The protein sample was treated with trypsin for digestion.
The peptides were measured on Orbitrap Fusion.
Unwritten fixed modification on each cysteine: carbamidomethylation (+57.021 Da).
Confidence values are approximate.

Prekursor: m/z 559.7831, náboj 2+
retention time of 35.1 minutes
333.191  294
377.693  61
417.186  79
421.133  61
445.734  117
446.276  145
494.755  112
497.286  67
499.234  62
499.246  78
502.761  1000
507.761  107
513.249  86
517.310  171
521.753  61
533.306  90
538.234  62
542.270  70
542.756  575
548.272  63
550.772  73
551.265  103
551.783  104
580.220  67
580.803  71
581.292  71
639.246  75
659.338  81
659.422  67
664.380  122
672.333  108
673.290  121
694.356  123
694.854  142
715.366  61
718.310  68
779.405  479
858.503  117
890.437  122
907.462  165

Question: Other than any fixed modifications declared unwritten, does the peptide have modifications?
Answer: None.

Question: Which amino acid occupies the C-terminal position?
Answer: It is lysine (K).

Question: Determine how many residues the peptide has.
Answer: Number of residues: 9.

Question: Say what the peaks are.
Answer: 333.191 y2 +WK; 446.276 y3 +L; 517.310 y4 +A; 664.380 y5 +F; 779.405 y6 +D; 907.462 y7 +Q; 502.761 y8 2+ +P; 673.290 b6; 890.437 y7-NH3; 550.772 p-H2O 2+; 551.265 p-NH3 2+; 672.333 internal PQDFAL

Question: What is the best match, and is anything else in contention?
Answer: NPQDFALWK
Confidence in the match: 0.99

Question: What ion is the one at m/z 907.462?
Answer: Ion y7 is the peak at m/z 907.462: the last 7 residues (QDFALWK), charge 1+.

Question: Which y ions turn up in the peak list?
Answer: y2, y3, y4, y5, y6, y7 and y8.

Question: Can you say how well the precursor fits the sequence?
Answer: The expected m/z is 559.7851, making the error -3.6 ppm.